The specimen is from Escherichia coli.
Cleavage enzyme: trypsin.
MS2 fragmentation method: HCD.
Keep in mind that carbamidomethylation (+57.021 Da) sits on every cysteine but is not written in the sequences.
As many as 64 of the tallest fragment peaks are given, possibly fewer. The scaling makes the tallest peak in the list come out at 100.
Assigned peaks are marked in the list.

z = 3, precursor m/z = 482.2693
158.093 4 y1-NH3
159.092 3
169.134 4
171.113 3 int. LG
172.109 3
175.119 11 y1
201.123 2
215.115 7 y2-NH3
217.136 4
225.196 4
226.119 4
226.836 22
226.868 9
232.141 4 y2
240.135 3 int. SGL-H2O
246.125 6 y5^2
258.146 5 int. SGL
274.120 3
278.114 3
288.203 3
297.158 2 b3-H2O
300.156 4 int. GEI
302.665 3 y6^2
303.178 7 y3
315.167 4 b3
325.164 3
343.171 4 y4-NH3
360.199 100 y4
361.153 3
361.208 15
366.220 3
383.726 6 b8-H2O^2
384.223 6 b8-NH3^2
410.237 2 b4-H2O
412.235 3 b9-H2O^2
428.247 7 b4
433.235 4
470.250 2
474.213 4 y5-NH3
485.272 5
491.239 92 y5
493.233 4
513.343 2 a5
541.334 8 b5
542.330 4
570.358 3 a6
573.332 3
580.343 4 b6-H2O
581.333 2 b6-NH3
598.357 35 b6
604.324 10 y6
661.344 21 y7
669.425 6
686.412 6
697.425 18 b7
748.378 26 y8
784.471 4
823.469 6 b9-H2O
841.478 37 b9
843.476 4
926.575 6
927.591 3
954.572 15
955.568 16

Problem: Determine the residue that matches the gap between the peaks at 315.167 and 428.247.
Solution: Difference 113.080, in line with leucine or isoleucine (L/I) (residue mass 113.084).

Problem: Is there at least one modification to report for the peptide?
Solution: No modification to report.

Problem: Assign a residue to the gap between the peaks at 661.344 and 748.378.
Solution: With a residue mass of 87.032, serine (S) matches the gap of 87.034.

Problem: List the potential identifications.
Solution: KGEILGVSGLMGAGR, probability 0.99